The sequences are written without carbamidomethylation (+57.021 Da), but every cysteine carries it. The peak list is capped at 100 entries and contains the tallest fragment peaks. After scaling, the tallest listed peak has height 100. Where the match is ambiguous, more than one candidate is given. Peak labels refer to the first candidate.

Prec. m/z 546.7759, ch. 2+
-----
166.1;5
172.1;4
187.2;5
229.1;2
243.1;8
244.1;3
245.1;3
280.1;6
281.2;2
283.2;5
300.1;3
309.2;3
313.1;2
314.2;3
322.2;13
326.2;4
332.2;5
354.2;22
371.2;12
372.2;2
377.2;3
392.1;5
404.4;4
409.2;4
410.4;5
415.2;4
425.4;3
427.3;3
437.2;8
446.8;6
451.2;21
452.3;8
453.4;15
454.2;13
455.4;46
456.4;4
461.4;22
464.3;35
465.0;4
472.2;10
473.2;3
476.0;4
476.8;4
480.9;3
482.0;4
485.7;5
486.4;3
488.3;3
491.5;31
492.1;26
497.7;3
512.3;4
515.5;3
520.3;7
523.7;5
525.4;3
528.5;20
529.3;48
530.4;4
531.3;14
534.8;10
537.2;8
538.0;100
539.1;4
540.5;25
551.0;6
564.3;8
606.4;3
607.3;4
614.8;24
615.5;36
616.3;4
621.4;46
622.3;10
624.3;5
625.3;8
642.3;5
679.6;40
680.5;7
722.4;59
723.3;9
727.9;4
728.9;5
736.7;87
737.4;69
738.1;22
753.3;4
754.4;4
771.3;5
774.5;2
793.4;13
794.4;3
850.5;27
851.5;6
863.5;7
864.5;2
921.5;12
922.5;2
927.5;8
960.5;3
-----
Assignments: y1 (166.1), b2 (172.1), b3 (243.1), b4-NH3 (283.2), b4 (300.1), y2 (322.2), b5-NH3 (354.2), b5 (371.2), b5 iso1 (372.2), y3 (451.2), y3 iso1 (452.3), y9²⁺ (461.4), b10²⁺ (464.3), b6 (472.2), b6 iso1 (473.2), b7-NH3 (512.3), b7 (529.3), b7 iso1 (530.4), precursor-H2O²⁺ (538.0), y4 (564.3), y5 (621.4), y5 iso1 (622.3), b8-H2O (624.3), b8-NH3 (625.3), b8 (642.3), y6 (722.4), y6 iso1 (723.3), b9-H2O (753.3), b9 (771.3), y7 (793.4), y7 iso1 (794.4), y8 (850.5), y8 iso1 (851.5), y9 (921.5), y9 iso1 (922.5), b10 (927.5)
Proposed peptide: GNAGATGLERF
How sure: secure, 99%
Chemical formula: C46H73N15O16
Error: +1.2 ppm
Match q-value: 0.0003

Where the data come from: Organism: Homo sapiens. The sample: method: Orbitrap Fusion Lumos, chymotrypsin digest, CID. Cleaved with chymotrypsin. Ions fragmented via CID. Fragments were measured at unit resolution, so match them within 0.5 m/z.